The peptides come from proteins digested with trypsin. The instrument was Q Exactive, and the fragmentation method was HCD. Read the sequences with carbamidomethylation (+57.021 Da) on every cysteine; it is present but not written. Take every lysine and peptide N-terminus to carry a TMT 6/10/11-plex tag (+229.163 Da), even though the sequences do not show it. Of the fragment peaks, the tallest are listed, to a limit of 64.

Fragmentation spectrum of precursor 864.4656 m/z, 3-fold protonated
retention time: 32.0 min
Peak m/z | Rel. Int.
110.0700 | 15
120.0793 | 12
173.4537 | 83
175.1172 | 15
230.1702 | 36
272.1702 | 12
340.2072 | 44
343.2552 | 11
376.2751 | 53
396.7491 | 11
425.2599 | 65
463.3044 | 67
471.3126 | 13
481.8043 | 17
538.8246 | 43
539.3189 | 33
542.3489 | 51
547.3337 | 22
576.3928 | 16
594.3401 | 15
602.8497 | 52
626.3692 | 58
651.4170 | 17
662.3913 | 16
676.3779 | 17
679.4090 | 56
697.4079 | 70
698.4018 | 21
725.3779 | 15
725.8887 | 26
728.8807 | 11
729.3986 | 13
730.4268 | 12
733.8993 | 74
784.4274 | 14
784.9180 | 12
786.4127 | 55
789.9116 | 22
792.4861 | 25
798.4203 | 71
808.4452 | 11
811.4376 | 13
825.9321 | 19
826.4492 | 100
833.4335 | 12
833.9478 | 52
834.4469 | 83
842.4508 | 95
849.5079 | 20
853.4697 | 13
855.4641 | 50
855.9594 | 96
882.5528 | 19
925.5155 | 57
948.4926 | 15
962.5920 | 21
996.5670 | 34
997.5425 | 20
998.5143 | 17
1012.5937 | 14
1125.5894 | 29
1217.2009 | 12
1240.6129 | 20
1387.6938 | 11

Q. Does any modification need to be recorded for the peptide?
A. None to report.

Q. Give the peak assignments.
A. 110.0700 [imm(H)] | 120.0793 [imm(F)] | 230.1702 [cleaved tag] | 340.2072 [b_5^2] | 343.2552 [b_1] | 376.2751 [y_1] | 396.7491 [b_6^2] | 425.2599 [b_7^2] | 463.3044 [y_2] | 471.3126 [b_3] | 481.8043 [b_8^2] | 538.8246 [b_9^2] | 542.3489 [b_4] | 594.3401 [b_10-17^2] | 602.8497 [b_10^2] | 626.3692 [y_3] | 651.4170 [a_5] | 676.3779 [b_11^2] | 679.4090 [b_5] | 697.4079 [y_4] | 725.3779 [b_12-17^2] | 733.8993 [b_12^2] | 789.9116 [b_13-17^2] | 792.4861 [b_6] | 798.4203 [b_13^2] | 808.4452 [y_5-18] | 826.4492 [y_5] | 833.9478 [b_14^2] | 834.4469 [b_14^2 isotope] | 849.5079 [b_7] | 925.5155 [y_6] | 948.4926 [y_15-17^2] | 962.5920 [b_8] | 996.5670 [y_7] | 1125.5894 [y_8] | 1240.6129 [y_9] | 1387.6938 [y_10]

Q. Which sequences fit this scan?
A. LGAAHLGLNQFDEAVEAYSK (99%)

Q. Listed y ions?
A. y1, y2, y3, y4, y5, y6, y7, y8, y9 and y10.

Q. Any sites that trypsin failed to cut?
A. None.